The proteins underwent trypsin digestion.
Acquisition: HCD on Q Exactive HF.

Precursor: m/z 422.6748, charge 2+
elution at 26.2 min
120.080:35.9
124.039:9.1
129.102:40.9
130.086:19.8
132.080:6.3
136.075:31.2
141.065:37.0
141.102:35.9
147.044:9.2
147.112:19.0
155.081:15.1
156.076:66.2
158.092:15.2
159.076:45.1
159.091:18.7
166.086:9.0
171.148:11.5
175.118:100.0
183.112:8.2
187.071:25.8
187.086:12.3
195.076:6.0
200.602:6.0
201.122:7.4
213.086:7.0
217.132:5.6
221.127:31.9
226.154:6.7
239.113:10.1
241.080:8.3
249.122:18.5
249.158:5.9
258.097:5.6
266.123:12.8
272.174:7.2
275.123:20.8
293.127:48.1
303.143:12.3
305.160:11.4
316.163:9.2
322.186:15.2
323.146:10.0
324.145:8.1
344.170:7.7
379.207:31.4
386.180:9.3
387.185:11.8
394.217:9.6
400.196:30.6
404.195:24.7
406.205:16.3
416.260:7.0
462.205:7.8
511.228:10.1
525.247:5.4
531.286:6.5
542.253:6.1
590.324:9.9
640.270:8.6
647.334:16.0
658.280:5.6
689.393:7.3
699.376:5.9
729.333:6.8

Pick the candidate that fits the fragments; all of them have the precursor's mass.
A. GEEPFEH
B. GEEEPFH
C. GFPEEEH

GEEEPFH, choice B.

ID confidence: 90%
Labelled peaks: 156.076 (y1) | 303.143 (y2) | 400.196 (y3) | 658.280 (y5) | 187.071 (b2) | 511.228 (y4-H2O) | 640.270 (y5-H2O) | 159.076 (a2) | 120.080 (immonium F)